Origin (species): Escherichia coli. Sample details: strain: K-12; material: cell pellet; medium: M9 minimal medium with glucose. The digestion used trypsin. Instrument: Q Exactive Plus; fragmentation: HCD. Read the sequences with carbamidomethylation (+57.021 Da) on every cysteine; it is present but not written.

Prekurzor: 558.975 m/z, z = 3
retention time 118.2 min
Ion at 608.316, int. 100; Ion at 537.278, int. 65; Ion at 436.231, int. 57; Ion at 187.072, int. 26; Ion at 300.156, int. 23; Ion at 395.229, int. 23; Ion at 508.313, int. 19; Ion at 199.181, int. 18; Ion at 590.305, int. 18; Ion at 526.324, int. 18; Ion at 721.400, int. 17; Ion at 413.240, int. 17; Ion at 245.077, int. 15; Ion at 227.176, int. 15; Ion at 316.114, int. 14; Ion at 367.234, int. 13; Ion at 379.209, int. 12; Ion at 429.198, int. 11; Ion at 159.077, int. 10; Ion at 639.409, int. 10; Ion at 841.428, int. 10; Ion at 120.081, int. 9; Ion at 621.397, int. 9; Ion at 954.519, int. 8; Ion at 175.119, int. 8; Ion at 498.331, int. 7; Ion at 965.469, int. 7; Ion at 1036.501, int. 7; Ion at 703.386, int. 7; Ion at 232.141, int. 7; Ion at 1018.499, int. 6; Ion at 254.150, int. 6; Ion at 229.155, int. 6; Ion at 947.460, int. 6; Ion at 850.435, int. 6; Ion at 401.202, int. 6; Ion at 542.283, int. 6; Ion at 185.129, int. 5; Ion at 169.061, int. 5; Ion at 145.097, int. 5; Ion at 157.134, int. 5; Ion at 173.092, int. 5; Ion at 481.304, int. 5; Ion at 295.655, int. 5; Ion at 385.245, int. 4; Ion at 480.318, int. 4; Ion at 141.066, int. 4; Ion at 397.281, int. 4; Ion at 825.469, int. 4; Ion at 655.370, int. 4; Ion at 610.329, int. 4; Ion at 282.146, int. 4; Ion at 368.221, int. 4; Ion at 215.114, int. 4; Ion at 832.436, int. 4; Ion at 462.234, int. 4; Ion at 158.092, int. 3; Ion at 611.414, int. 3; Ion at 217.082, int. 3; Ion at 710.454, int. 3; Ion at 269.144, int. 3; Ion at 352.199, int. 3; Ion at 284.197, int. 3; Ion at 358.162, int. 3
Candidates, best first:
#1 EGILLIADEIATGFGR: very high
Modified residues: none | Formula: C75H123N19O24 | Calculated mass: 1673.8988 Da | Bonds covered: 14 of 15 | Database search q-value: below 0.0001 | Species: Escherichia coli | Stretches of unproven order: E1-G2
Peak labels: 120.081 imm F; 145.097 AT-CO internal; 157.134 IA-CO internal; 158.092 y(1)-NH3+; 159.077 a(2)+; 169.061 b(2)-H2O+; 173.092 AT internal; 175.119 y(1)+; 185.129 IA internal; 187.072 b(2)+; 199.181 IL-CO internal; 215.114 y(2)-NH3+; 217.082 DE-CO internal; 227.176 IL internal; 232.141 y(2)+; 245.077 DE internal; 269.144 y(5)++; 282.146 b(3)-H2O+; 284.197 GIL internal; 295.655 y(6)-H2O++; 300.156 b(3)+; 316.114 ADE internal; 352.199 y(7)-H2O++; 358.162 DEI internal; 379.209 y(3)+; 385.245 a(4)+; 395.229 b(4)-H2O+; 397.281 GILL internal; 413.240 b(4)+; 429.198 IADE internal; 436.231 y(4)+; 498.331 a(5)+; 508.313 b(5)-H2O+; 526.324 b(5)+; 537.278 y(5)+; 590.305 y(6)-H2O+; 608.316 y(6)+; 611.414 a(6)+; 621.397 b(6)-H2O+; 639.409 b(6)+; 703.386 y(7)-H2O+; 721.400 y(7)+; 825.469 b(8)+; 832.436 y(8)-H2O+; 850.435 y(8)+; 947.460 y(9)-H2O+; 954.519 b(9)+; 965.469 y(9)+; 1018.499 y(10)-H2O+; 1036.501 y(10)+